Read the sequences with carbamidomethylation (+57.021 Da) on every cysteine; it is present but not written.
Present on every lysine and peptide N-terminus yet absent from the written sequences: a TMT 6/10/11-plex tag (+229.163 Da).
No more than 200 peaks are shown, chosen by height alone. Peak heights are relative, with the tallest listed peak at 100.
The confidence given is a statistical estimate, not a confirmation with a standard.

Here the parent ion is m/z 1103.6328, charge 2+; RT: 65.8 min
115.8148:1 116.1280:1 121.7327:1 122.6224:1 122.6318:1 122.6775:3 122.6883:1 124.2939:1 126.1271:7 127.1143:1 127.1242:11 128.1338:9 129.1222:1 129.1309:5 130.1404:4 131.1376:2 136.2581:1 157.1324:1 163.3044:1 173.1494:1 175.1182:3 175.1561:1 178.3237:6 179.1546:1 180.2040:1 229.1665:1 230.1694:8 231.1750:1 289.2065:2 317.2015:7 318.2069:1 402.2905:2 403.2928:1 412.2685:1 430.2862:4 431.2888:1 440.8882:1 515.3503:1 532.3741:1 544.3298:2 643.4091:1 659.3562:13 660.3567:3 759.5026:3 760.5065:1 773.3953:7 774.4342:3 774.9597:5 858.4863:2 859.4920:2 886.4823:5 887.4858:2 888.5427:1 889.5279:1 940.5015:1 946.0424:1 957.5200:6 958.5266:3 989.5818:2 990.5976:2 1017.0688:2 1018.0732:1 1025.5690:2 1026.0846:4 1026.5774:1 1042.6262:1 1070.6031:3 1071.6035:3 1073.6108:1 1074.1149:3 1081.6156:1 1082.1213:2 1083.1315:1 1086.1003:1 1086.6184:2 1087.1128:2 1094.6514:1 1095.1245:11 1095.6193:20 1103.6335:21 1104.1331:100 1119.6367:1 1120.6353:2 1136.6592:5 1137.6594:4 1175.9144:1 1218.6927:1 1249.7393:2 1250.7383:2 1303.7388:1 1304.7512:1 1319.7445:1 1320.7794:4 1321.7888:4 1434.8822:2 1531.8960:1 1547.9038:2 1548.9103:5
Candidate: SINDNIAIFTEVQKR
Probability correct: 0.99
Molecular formula: C92[13C]8H166N24[15N]2O29
Calculated monoisotopic mass: 2205.2523 Da
Matched intensity: 56%
Bond coverage: 13 of 14
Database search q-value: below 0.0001
Residues the ladder does not order: V12-Q13
Peak identities:
* 126.1271 = reporter ion
* 127.1242 = reporter ion
* 128.1338 = reporter ion
* 129.1309 = reporter ion
* 130.1404 = reporter ion
* 131.1376 = reporter ion
* 175.1182 = y1
* 230.1694 = whole tag
* 231.1750 = whole tag 13C
* 289.2065 = a1
* 317.2015 = b1
* 318.2069 = b1 13C
* 402.2905 = a2
* 403.2928 = a2 13C
* 412.2685 = b2-H2O
* 430.2862 = b2
* 431.2888 = b2 13C
* 515.3503 = y2-NH3
* 532.3741 = y2
* 544.3298 = b3
* 643.4091 = y3-NH3
* 659.3562 = b4
* 660.3567 = b4 13C
* 759.5026 = y4
* 760.5065 = y4 13C
* 773.3953 = b5
* 858.4863 = a6
* 859.4920 = a6 13C
* 886.4823 = b6
* 887.4858 = b6 13C
* 888.5427 = y5
* 940.5015 = b7-NH3
* 957.5200 = b7
* 958.5266 = b7 13C
* 989.5818 = y6
* 1070.6031 = b8
* 1071.6035 = b8 13C
* 1095.1245 = parent-NH3^2+
* 1095.6193 = parent-NH3^2+ 13C
* 1103.6335 = parent^2+
* 1119.6367 = y7-NH3
* 1120.6353 = y7-NH3 13C
* 1136.6592 = y7
* 1137.6594 = y7 13C
* 1249.7393 = y8
* 1250.7383 = y8 13C
* 1303.7388 = y9-NH3
* 1304.7512 = y9-NH3 13C
* 1320.7794 = y9
* 1321.7888 = y9 13C
* 1547.9038 = y11

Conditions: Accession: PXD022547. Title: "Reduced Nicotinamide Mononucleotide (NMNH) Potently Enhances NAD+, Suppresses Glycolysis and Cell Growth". The specimen is from Homo sapiens. The sample: material: cultured cells. The protease here was trypsin. The instrument in this experiment was Orbitrap Fusion Lumos; ions were fragmented by HCD.